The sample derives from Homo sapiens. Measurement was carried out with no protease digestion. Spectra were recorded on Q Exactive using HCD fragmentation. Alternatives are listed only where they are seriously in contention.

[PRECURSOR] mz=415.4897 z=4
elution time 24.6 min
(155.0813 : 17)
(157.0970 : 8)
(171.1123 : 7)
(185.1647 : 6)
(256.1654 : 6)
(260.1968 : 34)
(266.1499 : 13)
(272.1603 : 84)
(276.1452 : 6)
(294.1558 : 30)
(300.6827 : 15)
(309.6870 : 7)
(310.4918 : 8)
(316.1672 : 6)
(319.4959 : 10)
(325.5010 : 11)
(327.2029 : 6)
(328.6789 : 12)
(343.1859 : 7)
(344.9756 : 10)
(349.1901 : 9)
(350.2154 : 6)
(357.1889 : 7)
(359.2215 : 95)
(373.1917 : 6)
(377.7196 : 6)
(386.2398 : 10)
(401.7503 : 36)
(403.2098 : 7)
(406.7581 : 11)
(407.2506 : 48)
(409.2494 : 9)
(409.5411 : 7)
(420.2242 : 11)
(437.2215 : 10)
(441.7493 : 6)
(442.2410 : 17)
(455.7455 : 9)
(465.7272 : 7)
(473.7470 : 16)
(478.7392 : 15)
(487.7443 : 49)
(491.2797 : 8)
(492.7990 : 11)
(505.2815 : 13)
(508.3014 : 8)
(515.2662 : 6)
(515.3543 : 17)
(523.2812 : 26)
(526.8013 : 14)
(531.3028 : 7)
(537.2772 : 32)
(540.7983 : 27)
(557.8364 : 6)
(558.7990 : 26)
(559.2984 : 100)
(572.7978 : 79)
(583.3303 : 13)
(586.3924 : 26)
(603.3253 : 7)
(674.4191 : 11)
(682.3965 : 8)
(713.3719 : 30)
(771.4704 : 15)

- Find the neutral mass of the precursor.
  The expression (m/z − 1.00728) × 4 evaluates to 1657.930 Da.

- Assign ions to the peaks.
  260.1968 y2 +IK | 515.3543 y5 +VGV | 586.3924 y6 +A | 171.1123 b2 +AV | 442.2410 b4 +RD | 373.1917 b6++ +M(ox)R | 437.2215 b7++ +Q | 487.7443 b8++ +T | 325.5010 b8+++ | 537.2772 b9++ +V | 572.7978 b10++ +A | 478.7392 b8-H2O++ | 256.1654 VGV internal | 272.1603 TVA internal | 327.2029 VAVG internal

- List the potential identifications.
  AVRDM(ox)RQTVAVGVIK - high, 99%